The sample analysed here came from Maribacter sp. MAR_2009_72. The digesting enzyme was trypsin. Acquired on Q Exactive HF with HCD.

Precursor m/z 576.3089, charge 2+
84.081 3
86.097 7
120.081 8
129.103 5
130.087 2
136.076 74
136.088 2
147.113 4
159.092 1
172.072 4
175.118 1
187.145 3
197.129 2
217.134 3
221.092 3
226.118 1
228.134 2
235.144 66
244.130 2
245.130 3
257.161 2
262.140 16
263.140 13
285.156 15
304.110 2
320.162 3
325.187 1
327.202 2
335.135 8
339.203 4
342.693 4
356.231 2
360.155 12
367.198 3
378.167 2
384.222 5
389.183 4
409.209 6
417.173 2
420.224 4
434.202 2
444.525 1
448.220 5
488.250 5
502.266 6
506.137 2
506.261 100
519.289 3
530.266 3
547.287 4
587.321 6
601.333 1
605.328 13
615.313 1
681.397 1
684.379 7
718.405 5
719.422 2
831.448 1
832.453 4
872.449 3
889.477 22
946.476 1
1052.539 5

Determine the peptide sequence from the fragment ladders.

Neutral mass 1150.603 Da (precursor m/z 576.3089, 2+).

y series, C-terminal end first, starting from the mass of water plus a proton (19.018):
y1 147.113: +128.095 = K
y2 262.140: +115.027 = D
y3 409.209: +147.069 = F
y4 506.261: +97.052 = P
y5 605.328: +99.067 = V
y6 718.405: +113.077 = L/I
y7 832.453: +114.048 = N
y8 889.477: +57.024 = G
y9 1052.539: +163.062 = Y
Remaining mass between the last y ion and MH+: 99.07 = V

The b series goes from the N-terminus, and its starting value is a proton (1.007):
b2 263.140: +262.133 = perhaps V + Y (order unknown)
b3 320.162: +57.022 = G
b4 434.202: +114.040 = N
b5 547.287: +113.085 = L/I

Result: VYGNLVPFDK, 1150.602 Da (calculated). Telling L from I takes more than these masses.

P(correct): 99%
Assignments:
84.08 → immonium K-NH3
86.10 → immonium L/I
120.08 → immonium F
129.10 → y1-H2O
130.09 → y1-NH3
136.08 → immonium Y
147.11 → y1
172.07 → int GN
197.13 → int VP
221.09 → int YG
228.13 → int NL
235.14 → a2
244.13 → y2-H2O
245.13 → b2-H2O
262.14 → y2
263.14 → b2
285.16 → int GNL
320.16 → b3
327.20 → int NLV
335.14 → int YGN
360.16 → int PFD
384.22 → int GNLV
409.21 → y3
417.17 → b4-NH3
434.20 → b4
448.22 → int YGNL
488.25 → y4-H2O
506.26 → y4
519.29 → a5
530.27 → b5-NH3
547.29 → b5
587.32 → y5-H2O
605.33 → y5
718.41 → y6
832.45 → y7
872.45 → y8-NH3
889.48 → y8
1052.54 → y9